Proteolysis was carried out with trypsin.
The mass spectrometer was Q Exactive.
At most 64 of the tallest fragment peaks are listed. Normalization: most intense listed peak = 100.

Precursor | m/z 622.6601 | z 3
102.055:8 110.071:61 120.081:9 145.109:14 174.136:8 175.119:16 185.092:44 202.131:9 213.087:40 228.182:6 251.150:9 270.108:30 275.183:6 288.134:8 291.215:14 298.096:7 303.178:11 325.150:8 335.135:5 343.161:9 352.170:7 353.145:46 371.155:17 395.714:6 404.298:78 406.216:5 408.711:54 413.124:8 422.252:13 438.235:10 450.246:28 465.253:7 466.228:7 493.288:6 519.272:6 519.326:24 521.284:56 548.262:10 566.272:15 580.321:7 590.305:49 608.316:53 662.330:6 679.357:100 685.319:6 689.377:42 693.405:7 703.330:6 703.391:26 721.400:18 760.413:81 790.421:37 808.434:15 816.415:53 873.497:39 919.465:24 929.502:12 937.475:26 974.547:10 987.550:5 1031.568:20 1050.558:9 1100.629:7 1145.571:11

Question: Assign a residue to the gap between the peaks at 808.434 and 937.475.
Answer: The spacing comes out at 129.041. That corresponds to glutamate (E), residue mass 129.043.

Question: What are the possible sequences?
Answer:
* [iTRAQ4plex]-GTFASLSELHC[Carbamidomethyl]DK[iTRAQ4plex]L [99%]

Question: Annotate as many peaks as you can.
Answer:
* 102.055 = Imm-E
* 110.071 = Imm-H
* 120.081 = Imm-F
* 145.109 = tag ion
* 174.136 = a1+
* 202.131 = b1+
* 251.150 = internal LH
* 275.183 = a2+
* 298.096 = internal HC[Carbamidomethyl]
* 303.178 = b2+
* 404.298 = y2+
* 408.711 = y5++
* 413.124 = internal HC[Carbamidomethyl]D
* 422.252 = a3+
* 450.246 = b3+
* 465.253 = y6++
* 493.288 = a4+
* 519.326 = y3+
* 521.284 = b4+
* 548.262 = internal C[Carbamidomethyl]DK[iTRAQ4plex]
* 580.321 = a5+
* 590.305 = b5-H2O+
* 608.316 = b5+
* 662.330 = y4-NH3+
* 679.357 = y4+
* 685.319 = internal HC[Carbamidomethyl]DK[iTRAQ4plex]
* 693.405 = a6+
* 703.391 = b6-H2O+
* 721.400 = b6+
* 790.421 = b7-H2O+
* 808.434 = b7+
* 816.415 = y5+
* 919.465 = b8-H2O+
* 929.502 = y6+
* 937.475 = b8+
* 1050.558 = b9+
* 1145.571 = y8+